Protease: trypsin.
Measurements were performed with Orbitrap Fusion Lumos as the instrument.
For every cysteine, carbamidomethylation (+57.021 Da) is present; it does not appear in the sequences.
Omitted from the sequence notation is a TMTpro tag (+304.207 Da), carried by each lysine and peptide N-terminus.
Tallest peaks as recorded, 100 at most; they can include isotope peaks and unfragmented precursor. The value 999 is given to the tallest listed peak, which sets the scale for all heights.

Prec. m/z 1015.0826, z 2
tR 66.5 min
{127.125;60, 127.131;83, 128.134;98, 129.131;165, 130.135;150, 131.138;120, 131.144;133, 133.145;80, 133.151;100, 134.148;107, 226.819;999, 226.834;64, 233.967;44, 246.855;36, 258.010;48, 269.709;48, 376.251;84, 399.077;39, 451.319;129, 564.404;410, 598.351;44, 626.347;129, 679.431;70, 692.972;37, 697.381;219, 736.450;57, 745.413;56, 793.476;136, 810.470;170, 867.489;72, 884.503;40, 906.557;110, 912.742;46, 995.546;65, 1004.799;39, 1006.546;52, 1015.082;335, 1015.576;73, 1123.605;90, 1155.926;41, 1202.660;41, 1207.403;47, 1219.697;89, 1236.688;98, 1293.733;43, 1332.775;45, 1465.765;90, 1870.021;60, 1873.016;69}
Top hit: ASYAIGQQIGGN(+0.98)LK
Conf.: 0.99
PTMs: deamidation on N12 | Theoretical neutral mass: 2028.1501 Da | Mass error: +0.3 ppm | Explained intensity: 67% | From protein: Peptidyl-prolyl cis-trans isomerase (fkpA, Q6MK44) | Position in protein: 33-46 | Protein's organism: Bdellovibrio bacteriovorus
Matched peaks:
reporter	127.125
reporter	127.131
reporter	128.134
reporter	129.131
reporter	130.135
reporter	131.138
reporter	131.144
reporter	133.145
reporter	133.151
reporter	134.148
b1	376.251
y1	451.319
y2	564.404
a3	598.351
b3	626.347
y3	679.431
b4	697.381
y4	736.450
y5	793.476
b5	810.470
b6	867.489
y6	906.557
b7	995.546
parent(2+)	1015.082
parent(2+) iso1	1015.576
b8	1123.605
y9-17	1202.660
y9	1219.697
b9	1236.688
y10	1332.775
b12	1465.765